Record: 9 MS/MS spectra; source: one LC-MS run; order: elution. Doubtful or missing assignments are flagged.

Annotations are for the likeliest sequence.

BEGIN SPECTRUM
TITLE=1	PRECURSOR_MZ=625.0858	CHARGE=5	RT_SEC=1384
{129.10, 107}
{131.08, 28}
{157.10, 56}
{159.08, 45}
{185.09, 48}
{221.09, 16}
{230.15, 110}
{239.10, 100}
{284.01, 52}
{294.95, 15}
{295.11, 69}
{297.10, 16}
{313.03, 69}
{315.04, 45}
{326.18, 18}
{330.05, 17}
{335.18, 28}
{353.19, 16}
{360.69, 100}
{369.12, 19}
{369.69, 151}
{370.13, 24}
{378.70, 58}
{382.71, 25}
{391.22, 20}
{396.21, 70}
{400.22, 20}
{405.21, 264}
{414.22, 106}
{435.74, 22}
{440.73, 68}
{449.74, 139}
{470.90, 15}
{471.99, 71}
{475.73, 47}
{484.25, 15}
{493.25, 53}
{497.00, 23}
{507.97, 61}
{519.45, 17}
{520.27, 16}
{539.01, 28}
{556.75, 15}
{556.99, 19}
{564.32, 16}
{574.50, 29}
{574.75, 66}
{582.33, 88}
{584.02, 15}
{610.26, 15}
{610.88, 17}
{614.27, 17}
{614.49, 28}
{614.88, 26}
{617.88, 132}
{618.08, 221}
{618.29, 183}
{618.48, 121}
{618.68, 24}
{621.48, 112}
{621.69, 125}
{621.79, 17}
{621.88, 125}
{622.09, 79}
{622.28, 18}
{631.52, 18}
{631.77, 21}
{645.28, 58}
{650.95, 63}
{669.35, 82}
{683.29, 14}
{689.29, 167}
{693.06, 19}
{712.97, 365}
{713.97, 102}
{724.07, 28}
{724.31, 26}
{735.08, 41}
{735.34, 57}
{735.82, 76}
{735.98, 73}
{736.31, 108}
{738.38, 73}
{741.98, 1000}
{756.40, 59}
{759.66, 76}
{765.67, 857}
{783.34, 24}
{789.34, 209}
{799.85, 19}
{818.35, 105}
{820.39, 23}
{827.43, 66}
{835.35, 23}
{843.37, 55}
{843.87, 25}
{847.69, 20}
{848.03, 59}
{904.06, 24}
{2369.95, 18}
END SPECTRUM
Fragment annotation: 475.73 -> y8++, 735.82 -> y14++, 799.85 -> y15++, 843.37 -> y16++, 650.95 -> y18+++, 689.29 -> y19+++, 712.97 -> y20+++, 741.98 -> y21+++, 765.67 -> y22+++, 789.34 -> y23+++, 818.35 -> y24+++, 230.15 -> b2, 582.33 -> b6, 335.18 -> b7++, 756.40 -> b8, 378.70 -> b8++, 827.43 -> b9, 414.22 -> b9++, 449.74 -> b10++, 493.25 -> b11++, 564.32 -> b6-H2O, 326.18 -> b7-H2O++, 738.38 -> b8-H2O, 369.69 -> b8-H2O++, 405.21 -> b9-H2O++, 440.73 -> b10-H2O++, 484.25 -> b11-H2O++, 520.27 -> b12-NH3++, 621.48 -> prec-H2O^5, 621.69 -> prec-NH3^5, 131.08 -> int. AS-CO, 157.10 -> int. SP-CO, 159.08 -> int. AS, 185.09 -> int. SP, 353.19 -> int. SPPA
Sequence: TKSPPASSAASADQHSQSGSSSDNTERGMSR, high, 90%
Chemical formula: C120H197N43O53S
Species: Homo sapiens

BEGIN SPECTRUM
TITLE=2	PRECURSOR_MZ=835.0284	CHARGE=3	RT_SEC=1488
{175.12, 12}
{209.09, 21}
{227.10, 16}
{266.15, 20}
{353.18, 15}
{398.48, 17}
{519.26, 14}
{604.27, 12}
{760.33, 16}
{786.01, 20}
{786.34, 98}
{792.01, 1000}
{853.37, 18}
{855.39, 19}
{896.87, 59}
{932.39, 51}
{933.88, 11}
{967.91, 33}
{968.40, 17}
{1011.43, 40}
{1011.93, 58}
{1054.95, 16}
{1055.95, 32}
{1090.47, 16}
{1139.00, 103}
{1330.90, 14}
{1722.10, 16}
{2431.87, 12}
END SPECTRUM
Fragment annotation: 175.12 -> y1, 519.26 -> y4, 760.33 -> y14++, 853.37 -> y16++, 896.87 -> y17++, 932.39 -> y18++, 967.91 -> y19++, 1011.43 -> y20++, 1054.95 -> y21++, 1090.47 -> y22++, 1139.00 -> y23++, 792.01 -> y24+++, 227.10 -> b2, 209.09 -> b2-H2O, 266.15 -> int. PPA, 353.18 -> int. PPAS, 1011.93 -> y20++ isotope
Sequence: [Acetyl]-SPPASSAASADQHSQSGSSSDNTER, high, 90%
Chemical formula: C96H151N33O46
Species: Homo sapiens

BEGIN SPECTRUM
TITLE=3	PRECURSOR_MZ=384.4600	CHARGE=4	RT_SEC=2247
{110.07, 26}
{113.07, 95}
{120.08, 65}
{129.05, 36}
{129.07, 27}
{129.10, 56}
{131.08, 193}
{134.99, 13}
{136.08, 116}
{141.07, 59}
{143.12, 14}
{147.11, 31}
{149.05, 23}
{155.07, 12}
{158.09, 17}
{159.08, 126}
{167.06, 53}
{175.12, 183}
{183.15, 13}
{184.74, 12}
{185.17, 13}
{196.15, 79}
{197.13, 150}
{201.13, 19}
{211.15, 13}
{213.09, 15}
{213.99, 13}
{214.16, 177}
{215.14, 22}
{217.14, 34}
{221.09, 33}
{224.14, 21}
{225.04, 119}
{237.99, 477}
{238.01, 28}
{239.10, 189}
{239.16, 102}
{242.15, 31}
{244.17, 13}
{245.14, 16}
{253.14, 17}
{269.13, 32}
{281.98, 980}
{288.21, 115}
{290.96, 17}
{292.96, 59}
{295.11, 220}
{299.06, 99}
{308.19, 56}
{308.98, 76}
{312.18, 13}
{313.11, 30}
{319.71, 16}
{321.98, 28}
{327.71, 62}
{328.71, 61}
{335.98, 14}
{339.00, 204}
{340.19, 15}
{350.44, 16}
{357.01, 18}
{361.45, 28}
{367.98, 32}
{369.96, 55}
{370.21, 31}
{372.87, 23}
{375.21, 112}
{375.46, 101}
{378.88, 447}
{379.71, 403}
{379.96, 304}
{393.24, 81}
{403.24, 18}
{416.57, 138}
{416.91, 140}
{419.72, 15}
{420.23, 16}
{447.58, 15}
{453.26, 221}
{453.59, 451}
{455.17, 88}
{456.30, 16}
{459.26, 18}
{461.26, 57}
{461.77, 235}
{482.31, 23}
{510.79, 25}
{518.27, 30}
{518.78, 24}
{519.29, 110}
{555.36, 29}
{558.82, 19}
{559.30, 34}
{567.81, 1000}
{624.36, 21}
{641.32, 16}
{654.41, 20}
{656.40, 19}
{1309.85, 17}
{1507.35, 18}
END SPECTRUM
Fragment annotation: 175.12 -> y1, 288.21 -> y2, 482.31 -> y4, 319.71 -> y5++, 393.24 -> y6++, 461.77 -> y7++, 308.19 -> y7+++, 519.29 -> y8++, 567.81 -> y9++, 378.88 -> y9+++, 624.36 -> y10++, 416.57 -> y10+++, 159.08 -> b2, 158.09 -> y1-NH3, 453.26 -> y7-NH3++, 559.30 -> y9-NH3++, 141.07 -> b2-H2O, 131.08 -> a2, 379.96 -> prec-H2O++++, 110.07 -> imm(H), 120.08 -> imm(F), 416.91 -> y10+++ isotope
Sequence: GTQ[Deamidated]IPDHFRPPLR, high, 95% or GTQIPDHFRPPLR via the M+1 peak, very low, 5%
A deamidated peptide is hard to tell from a heavier isotope of the unmodified one.
Chemical formula: C69H107N21O19
Species: Homo sapiens

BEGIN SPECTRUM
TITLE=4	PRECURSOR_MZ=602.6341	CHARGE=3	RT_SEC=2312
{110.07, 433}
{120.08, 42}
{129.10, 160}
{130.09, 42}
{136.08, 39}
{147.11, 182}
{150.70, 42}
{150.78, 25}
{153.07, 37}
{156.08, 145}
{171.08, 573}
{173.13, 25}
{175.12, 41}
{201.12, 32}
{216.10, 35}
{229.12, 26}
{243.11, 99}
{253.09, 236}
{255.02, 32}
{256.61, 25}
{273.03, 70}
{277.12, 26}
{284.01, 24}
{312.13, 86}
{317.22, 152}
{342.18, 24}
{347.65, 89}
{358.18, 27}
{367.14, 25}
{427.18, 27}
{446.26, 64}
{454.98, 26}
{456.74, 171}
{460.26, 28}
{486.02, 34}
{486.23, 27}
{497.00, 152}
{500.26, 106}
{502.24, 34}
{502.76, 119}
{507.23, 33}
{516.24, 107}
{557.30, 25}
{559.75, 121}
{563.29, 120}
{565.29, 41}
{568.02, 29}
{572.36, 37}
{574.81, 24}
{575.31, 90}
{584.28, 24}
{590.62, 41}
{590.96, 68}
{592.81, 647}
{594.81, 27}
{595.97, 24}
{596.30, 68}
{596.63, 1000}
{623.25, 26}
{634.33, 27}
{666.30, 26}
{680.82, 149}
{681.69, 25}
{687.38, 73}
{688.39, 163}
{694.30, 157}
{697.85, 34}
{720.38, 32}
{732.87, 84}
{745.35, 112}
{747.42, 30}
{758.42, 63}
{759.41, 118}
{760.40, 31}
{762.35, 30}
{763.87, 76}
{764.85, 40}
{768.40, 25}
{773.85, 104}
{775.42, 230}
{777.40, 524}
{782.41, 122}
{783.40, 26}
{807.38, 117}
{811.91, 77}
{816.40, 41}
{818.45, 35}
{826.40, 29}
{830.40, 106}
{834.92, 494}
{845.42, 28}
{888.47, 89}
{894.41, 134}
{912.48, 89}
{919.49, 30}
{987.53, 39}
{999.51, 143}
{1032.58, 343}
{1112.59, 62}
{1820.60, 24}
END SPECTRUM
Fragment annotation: 147.11 -> y1, 317.22 -> y3, 446.26 -> y4, 575.31 -> y5, 688.39 -> y6, 775.42 -> y7, 912.48 -> y8, 456.74 -> y8++, 999.51 -> y9, 500.26 -> y9++, 1112.59 -> y10, 720.38 -> y13++, 777.40 -> y14++, 834.92 -> y15++, 253.09 -> b2, 367.14 -> b3, 623.25 -> b5, 312.13 -> b5++, 694.30 -> b6, 347.65 -> b6++, 807.38 -> b7, 894.41 -> b8, 516.24 -> b9++, 559.75 -> b10++, 680.82 -> b12++, 745.35 -> b13++, 773.85 -> b14++, 830.40 -> b15++, 129.10 -> y1-H2O, 130.09 -> y1-NH3, 557.30 -> y5-H2O, 768.40 -> y14-H2O++, 826.40 -> y15-NH3++, 507.23 -> b9-H2O++, 764.85 -> b14-H2O++, 666.30 -> a6, 596.63 -> prec-H2O+++, 173.13 -> int. LS-CO, 201.12 -> int. LS, 243.11 -> int. NQ, 110.07 -> imm(H)
Sequence: HN[Deamidated]NQQALSHSIEEGLK, very high, 99%
Chemical formula: C75H120N24O28
Species: Homo sapiens

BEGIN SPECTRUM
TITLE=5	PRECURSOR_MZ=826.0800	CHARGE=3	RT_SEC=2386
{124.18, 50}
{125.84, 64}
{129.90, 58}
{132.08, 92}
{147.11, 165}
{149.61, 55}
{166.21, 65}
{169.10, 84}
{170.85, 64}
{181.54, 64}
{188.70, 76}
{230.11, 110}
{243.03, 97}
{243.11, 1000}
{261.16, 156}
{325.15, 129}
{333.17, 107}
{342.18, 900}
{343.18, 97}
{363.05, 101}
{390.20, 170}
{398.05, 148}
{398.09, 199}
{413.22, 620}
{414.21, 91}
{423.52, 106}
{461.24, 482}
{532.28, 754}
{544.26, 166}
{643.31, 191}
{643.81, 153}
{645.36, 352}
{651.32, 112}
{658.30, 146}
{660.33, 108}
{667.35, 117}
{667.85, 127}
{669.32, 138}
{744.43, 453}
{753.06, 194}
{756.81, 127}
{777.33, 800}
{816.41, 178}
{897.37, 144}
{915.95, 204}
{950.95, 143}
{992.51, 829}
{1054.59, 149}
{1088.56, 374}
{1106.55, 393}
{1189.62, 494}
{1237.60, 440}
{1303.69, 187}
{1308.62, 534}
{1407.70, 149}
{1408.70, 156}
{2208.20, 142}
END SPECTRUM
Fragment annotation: 147.11 -> y1, 261.16 -> y2, 390.20 -> y3, 461.24 -> y4, 532.28 -> y5, 645.36 -> y6, 744.43 -> y7, 1088.56 -> y10, 1189.62 -> y11, 669.32 -> b7
Sequence: EAPATQASSTTQLTDTQVLAAENK via the M+1 peak, moderate, 75% or EAPATQASSTTQ[Deamidated]LTDTQVLAAENK, very low, 10%
Species: Homo sapiens

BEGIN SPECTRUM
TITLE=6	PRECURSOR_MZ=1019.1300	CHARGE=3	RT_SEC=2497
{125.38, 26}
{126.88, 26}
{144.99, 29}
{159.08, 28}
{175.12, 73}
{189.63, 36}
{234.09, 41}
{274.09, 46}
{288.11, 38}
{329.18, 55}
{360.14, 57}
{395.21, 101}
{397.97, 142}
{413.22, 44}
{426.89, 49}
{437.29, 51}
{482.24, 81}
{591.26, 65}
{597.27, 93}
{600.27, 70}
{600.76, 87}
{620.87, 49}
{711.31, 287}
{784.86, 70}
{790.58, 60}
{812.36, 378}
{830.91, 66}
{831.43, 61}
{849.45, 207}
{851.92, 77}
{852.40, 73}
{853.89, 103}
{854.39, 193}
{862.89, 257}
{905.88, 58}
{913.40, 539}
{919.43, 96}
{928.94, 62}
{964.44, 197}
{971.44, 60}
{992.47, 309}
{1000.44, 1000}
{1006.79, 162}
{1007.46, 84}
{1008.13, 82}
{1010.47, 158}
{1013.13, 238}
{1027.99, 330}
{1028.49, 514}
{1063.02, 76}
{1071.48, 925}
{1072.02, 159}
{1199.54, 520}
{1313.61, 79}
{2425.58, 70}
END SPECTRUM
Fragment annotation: 175.12 -> y1, 395.21 -> y3, 482.24 -> y4, 597.27 -> y5, 711.31 -> y6, 812.36 -> y7, 913.40 -> y8, 1000.44 -> y9, 1071.48 -> y10, 1199.54 -> y11, 600.27 -> y11++, 1313.61 -> y25++, 849.45 -> b8, 784.86 -> b15++, 992.47 -> b19++, 1027.99 -> b20++, 591.26 -> y11-H2O++, 862.89 -> b17-H2O++, 919.43 -> b18-H2O++, 1013.13 -> prec-NH3+++, 159.08 -> int. GT, 329.18 -> int. SLQ, 360.14 -> int. TEE, 1028.49 -> b20++ isotope
Sequence: EALDIHAVDGTTEESSSLQASTTNDSGYR via the M+1 peak, high, 90%
Chemical formula: C124H196N36O54
Species: Homo sapiens

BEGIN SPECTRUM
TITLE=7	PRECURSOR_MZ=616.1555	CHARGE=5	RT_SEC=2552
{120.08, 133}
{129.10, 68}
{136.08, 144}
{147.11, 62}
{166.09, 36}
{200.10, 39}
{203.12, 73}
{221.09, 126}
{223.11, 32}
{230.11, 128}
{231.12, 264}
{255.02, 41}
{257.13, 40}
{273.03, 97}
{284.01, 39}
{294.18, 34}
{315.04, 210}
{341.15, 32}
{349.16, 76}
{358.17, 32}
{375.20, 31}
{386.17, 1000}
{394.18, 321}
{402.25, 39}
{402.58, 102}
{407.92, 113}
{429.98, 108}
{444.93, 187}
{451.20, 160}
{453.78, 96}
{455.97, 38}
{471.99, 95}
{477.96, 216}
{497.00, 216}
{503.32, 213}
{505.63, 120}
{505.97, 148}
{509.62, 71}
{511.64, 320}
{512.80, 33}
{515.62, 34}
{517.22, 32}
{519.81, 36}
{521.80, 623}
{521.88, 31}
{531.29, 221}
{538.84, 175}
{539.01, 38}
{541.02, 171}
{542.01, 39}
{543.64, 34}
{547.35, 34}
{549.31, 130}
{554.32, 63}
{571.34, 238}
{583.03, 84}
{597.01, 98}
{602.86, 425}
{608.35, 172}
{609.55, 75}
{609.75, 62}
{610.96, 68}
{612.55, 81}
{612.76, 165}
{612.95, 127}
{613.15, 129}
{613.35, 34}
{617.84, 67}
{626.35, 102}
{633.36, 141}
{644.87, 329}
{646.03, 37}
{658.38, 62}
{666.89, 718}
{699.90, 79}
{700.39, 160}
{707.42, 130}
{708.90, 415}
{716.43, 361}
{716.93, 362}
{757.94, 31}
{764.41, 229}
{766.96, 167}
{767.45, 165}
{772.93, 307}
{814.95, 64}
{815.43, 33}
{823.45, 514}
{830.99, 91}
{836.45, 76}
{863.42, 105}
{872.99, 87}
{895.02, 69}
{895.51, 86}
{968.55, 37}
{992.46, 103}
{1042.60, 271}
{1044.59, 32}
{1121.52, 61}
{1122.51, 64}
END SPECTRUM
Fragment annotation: 147.11 -> y1, 1042.60 -> y9, 521.80 -> y9++, 571.34 -> y10++, 644.87 -> y11++, 708.90 -> y12++, 772.93 -> y13++, 515.62 -> y13+++, 823.45 -> y14++, 549.31 -> y14+++, 872.99 -> y15++, 453.78 -> b8++, 503.32 -> b9++, 538.84 -> b10++, 602.86 -> b11++, 402.25 -> b11+++, 666.89 -> b12++, 444.93 -> b12+++, 716.43 -> b13++, 477.96 -> b13+++, 766.96 -> b14++, 511.64 -> b14+++, 830.99 -> b15++, 554.32 -> b15+++, 895.02 -> b16++, 597.01 -> b16+++, 968.55 -> b17++, 646.03 -> b17+++, 129.10 -> y1-H2O, 512.80 -> y9-H2O++, 699.90 -> y12-H2O++, 700.39 -> y12-NH3++, 764.41 -> y13-NH3++, 814.95 -> y14-NH3++, 658.38 -> b12-NH3++, 200.10 -> int. AQ, 230.11 -> int. TQ, 257.13 -> int. QQ, 294.18 -> int. VPP, 358.17 -> int. TQQ, 375.20 -> int. QFV, 120.08 -> imm(F), 716.93 -> b13++ isotope, 895.51 -> b16++ isotope
Sequence: KPRPVSQLVAQQVTQQFVPPTQSKKEK, high, 90%
Chemical formula: C137H230N40O40
Species: Homo sapiens

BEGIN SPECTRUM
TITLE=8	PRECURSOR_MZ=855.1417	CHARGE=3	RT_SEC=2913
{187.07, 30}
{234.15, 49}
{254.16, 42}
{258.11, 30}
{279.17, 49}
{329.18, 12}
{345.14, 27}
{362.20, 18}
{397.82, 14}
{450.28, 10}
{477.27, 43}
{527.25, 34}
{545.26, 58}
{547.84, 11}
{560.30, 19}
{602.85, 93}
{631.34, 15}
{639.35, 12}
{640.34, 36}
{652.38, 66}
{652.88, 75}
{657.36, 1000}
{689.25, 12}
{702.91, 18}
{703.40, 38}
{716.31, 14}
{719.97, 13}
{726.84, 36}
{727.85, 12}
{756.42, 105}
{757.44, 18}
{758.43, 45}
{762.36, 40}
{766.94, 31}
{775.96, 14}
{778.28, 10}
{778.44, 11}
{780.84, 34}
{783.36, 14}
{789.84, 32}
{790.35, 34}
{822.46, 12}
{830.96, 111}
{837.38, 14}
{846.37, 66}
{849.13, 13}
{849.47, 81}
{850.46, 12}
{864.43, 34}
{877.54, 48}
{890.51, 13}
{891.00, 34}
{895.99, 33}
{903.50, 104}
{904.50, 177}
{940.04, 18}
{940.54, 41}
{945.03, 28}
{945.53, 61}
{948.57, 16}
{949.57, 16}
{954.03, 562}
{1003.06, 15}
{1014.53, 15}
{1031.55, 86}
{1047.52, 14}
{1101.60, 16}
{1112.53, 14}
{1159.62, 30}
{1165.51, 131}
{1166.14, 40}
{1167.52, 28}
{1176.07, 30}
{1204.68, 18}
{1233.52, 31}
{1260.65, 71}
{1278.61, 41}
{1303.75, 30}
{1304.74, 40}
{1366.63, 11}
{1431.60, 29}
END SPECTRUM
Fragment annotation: 234.15 -> y2, 362.20 -> y3, 560.30 -> y5, 657.36 -> y6, 329.18 -> y6++, 756.42 -> y7, 903.50 -> y8, 1031.55 -> y9, 1159.62 -> y10, 1260.65 -> y11, 254.16 -> b2, 450.28 -> b4, 778.44 -> b7, 877.54 -> b8, 948.57 -> b9, 1204.68 -> b11, 602.85 -> b11++, 1303.75 -> b12, 652.38 -> b12++, 702.91 -> b13++, 766.94 -> b14++, 830.96 -> b15++, 904.50 -> b16++, 954.03 -> b17++, 1101.60 -> b20++, 639.35 -> y6-H2O, 1014.53 -> y9-NH3, 822.46 -> b15-NH3++, 895.99 -> b16-NH3++, 945.03 -> b17-H2O++, 945.53 -> b17-NH3++, 849.13 -> prec-H2O+++, 849.47 -> prec-NH3+++, 652.88 -> b12++ isotope, 949.57 -> b9 isotope, 1304.74 -> b12 isotope
Sequence: PRPVSQLVAQQVTQQFVPPTQSK, very high, 99%
Chemical formula: C114H187N33O34
Species: Homo sapiens

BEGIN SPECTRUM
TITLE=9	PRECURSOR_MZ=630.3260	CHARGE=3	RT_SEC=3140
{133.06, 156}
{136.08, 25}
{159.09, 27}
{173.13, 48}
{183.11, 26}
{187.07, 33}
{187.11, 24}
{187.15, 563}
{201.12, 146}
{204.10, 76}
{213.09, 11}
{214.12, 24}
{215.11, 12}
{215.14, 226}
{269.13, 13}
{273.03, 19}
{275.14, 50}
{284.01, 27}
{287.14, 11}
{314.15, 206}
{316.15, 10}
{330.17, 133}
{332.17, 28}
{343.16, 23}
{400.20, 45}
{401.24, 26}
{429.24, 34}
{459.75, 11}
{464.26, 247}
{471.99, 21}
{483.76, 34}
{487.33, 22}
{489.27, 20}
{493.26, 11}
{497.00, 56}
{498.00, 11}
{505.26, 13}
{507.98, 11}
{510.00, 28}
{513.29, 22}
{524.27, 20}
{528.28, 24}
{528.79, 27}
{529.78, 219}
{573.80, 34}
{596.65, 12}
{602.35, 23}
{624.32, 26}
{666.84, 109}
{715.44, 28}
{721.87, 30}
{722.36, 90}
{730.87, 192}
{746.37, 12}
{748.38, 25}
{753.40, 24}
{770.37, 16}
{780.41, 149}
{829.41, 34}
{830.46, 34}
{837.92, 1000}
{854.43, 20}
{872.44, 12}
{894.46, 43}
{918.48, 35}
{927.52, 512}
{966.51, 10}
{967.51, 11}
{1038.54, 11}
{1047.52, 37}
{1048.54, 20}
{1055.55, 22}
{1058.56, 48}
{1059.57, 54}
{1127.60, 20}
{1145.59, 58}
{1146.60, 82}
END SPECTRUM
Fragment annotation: 505.26 -> y4, 748.38 -> y6, 918.48 -> y8, 459.75 -> y8++, 1047.52 -> y9, 524.27 -> y9++, 1146.60 -> y10, 573.80 -> y10++, 666.84 -> y11++, 730.87 -> y12++, 780.41 -> y13++, 837.92 -> y14++, 894.46 -> y15++, 596.65 -> y15+++, 215.14 -> b2, 330.17 -> b3, 429.24 -> b4, 721.87 -> y12-H2O++, 722.36 -> y12-NH3++, 829.41 -> y14-NH3++, 187.15 -> a2, 401.24 -> a4, 624.32 -> prec-H2O+++, 187.07 -> int. EG, 187.11 -> int. DV-CO, 215.11 -> int. DV, 343.16 -> int. DVQ, 513.29 -> int. VQWV, 159.09 -> imm(W)
Sequence: TLDVQWVEGLKDAQMR, very high, 99%
Chemical formula: C82H133N23O26S
Species: Homo sapiens

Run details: The origin of the sample is Homo sapiens. The digesting enzyme was trypsin. Peptide fragmentation: HCD.